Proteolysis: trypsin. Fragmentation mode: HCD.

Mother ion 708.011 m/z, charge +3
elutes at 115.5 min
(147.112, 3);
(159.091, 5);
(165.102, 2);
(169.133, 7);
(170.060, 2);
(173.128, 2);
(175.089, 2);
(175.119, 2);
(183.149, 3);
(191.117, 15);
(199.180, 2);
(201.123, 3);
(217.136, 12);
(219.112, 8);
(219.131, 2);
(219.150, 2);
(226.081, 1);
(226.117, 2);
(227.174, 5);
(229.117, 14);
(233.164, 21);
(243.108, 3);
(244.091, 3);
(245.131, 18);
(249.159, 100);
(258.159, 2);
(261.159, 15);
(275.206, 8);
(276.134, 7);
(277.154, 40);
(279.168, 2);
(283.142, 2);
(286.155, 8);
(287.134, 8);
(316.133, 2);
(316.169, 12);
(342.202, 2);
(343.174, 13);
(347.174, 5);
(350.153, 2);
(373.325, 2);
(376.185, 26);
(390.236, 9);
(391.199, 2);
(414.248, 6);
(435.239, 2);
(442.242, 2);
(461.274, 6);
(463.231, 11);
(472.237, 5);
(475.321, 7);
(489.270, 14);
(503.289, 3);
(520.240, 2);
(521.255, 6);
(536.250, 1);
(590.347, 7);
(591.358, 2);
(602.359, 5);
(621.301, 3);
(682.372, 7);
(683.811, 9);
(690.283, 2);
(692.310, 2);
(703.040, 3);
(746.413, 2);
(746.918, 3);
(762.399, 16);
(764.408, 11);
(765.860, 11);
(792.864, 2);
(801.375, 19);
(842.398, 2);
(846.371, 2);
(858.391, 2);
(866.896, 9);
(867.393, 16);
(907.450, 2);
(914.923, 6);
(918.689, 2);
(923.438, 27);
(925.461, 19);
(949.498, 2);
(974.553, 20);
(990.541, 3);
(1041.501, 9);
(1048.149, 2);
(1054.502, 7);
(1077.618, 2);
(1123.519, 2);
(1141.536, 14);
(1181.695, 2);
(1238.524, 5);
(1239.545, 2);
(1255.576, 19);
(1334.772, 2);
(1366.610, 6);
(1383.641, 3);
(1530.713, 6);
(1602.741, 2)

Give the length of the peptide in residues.
The peptide is 18 residues long.

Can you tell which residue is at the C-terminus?
Lysine (K).

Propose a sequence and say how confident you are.
1. YILMAFQNSEYGDDSIKK [99%]

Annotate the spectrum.
y1 (147.11), y2 (275.21), y4 (475.32), y5 (590.35), y7 (762.40), y8 (925.46), y8++ (463.23), y9 (1054.50), y10 (1141.54), y11 (1255.58), y12 (1383.64), y13 (1530.71), y13++ (765.86), y14++ (801.38), y15++ (866.90), y16++ (923.44), b2 (277.15), b3 (390.24), y8-H2O (907.45), y10-H2O (1123.52), y12-NH3 (1366.61), y12-NH3++ (683.81), y14-NH3++ (792.86), y15-NH3++ (858.39), y16-NH3++ (914.92), a2 (249.16), SI-CO internal (173.13), AF-CO internal (191.12), IL-CO internal (199.18), SI internal (201.12), LM-CO internal (217.14), AF internal (219.11), IL internal (227.17), QN internal (243.11), LM internal (245.13), FQ internal (276.13), LMA internal (316.17), AFQ internal (347.17), MAF internal (350.15), y15++ 13C (867.39)

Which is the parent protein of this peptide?
PAX3- and PAX7-binding protein 1 (PAXBP1, Q9Y5B6), residues 807 to 824.

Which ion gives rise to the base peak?
The ion a2 accounts for m/z 249.159: the first 2 residues (YI), charge 1+, minus CO.